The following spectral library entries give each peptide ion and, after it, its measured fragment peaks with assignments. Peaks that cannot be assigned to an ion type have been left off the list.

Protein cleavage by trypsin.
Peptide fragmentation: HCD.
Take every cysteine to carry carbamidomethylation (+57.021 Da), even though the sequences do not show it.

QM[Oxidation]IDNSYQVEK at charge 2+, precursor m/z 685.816
"101.071","9" = a1
"129.103","83" = y1-H2O
"130.087","29" = y1-NH3
"136.076","50" = Imm-Y
"147.113","45" = y1
"258.145","46" = y2-H2O
"259.075","100" = b2-NH3
"276.101","16" = b2
"276.155","44" = y2
"375.224","37" = y3
"486.259","10" = y4-NH3
"666.346","13" = y5
"676.813","15" = prec-H2O^2
"688.261","11" = b6-NH3
"753.378","15" = y6
"867.420","34" = y7
"978.393","14" = b8-H2O
"982.447","55" = y8
"1095.533","37" = y9
Certainty: 99%

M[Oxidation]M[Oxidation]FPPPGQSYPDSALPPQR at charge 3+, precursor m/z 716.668
"120.081","4" = Imm-F
"136.076","50" = Imm-Y
"175.119","10" = y1
"185.092","5" = int PD-CO
"213.087","13" = int PD
"249.145","6" = y4^2
"282.109","6" = int PDS-H2O
"283.140","8" = int PGQ
"295.078","16" = b2
"300.119","11" = int PDS
"323.172","4" = int PPQ
"349.188","8" = int PPPG
"371.156","10" = int PDSA
"378.148","9" = b3-CH4SO
"380.193","9" = int PPGQ
"400.231","12" = y3
"442.147","12" = b3
"467.226","4" = int PPGQS
"475.202","4" = b4-CH4SO
"477.246","16" = int PPPGQ
"480.256","16" = y4-NH3
"484.241","6" = int PDSAL
"490.764","4" = y9^2
"497.284","100" = y4
"539.201","14" = b4
"564.279","9" = int PPPGQS
"610.367","16" = y5
"636.253","12" = b5
"681.406","9" = y6
"699.344","4" = y13-H2O^2
"768.437","38" = y7
"790.329","8" = b7
"883.465","15" = y8
"918.385","6" = b8
"962.506","4" = y9-H2O
"980.517","86" = y9
"987.403","6" = b9-H2O
"1005.418","6" = b9
"1143.577","4" = y10
"1168.482","4" = b10
"1230.607","5" = y11
Certainty: 99%

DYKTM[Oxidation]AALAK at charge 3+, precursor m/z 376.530
"129.103","100" = y1-H2O
"130.087","45" = y1-NH3
"136.076","53" = Imm-Y
"147.113","56" = y1
"200.140","9" = y2-H2O
"201.124","10" = y2-NH3
"218.150","46" = y2
"251.103","55" = a2
"256.166","6" = int AAL
"320.129","8" = int TM[Oxidation]A
"331.234","22" = y3
"391.165","5" = int TM[Oxidation]AA
"402.272","16" = y4
"425.246","9" = y8^2
"473.309","15" = y5
"490.235","6" = b4-H2O
"508.242","8" = b4
"556.346","8" = y6-CH4SO
"620.342","7" = y6
"657.393","14" = y7-CH4SO
"721.392","12" = y7
Certainty: 99%

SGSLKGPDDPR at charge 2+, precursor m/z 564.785
"112.088","1" = Imm-R-NH3
"145.061","2" = b2
"155.082","1" = int GP
"158.093","3" = y1-NH3
"175.119","20" = y1
"214.082","3" = b3-H2O
"232.093","11" = b3
"242.186","2" = int LK
"254.161","4" = y2-H2O
"255.145","6" = y2-NH3
"272.172","100" = y2
"317.182","3" = a4
"327.166","6" = b4-H2O
"345.178","4" = b4
"385.136","5" = int GPDD
"473.272","3" = b5
"512.283","2" = b6-H2O
"530.293","4" = b6
"656.302","7" = y6
"784.393","1" = y7
"839.391","1" = b9-H2O
"857.402","13" = b9
Certainty: 99%